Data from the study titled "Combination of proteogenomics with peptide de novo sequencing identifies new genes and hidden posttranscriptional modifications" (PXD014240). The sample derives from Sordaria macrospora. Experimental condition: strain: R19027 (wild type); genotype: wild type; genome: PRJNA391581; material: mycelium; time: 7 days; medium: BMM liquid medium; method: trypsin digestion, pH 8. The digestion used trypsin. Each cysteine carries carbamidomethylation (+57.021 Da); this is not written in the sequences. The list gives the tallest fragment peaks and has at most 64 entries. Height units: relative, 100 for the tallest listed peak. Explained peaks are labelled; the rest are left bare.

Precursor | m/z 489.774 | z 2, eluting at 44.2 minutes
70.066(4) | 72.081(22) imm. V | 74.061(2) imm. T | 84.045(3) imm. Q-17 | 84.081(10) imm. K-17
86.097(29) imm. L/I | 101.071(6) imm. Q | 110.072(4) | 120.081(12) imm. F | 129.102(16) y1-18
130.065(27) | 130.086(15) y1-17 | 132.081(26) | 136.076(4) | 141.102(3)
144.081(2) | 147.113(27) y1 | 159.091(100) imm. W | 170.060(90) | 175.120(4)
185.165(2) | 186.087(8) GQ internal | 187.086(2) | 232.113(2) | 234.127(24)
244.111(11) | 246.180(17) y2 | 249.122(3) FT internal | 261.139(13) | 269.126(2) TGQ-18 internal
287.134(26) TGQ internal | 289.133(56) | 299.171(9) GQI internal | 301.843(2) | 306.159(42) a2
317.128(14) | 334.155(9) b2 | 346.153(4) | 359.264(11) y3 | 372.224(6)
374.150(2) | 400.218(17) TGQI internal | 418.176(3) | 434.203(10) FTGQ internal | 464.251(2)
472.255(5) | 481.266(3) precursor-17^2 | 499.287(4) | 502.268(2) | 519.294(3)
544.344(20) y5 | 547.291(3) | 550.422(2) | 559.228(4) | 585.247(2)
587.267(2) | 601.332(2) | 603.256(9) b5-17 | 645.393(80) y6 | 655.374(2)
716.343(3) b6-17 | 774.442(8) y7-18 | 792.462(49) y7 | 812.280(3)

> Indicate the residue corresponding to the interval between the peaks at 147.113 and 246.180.
A gap of 99.067 fits valine (V), residue mass 99.068.

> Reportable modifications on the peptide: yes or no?
None to report.

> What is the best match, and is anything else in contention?
1) WFTGQIVK	99%

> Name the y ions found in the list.
y1, y2, y3, y5, y6 and y7.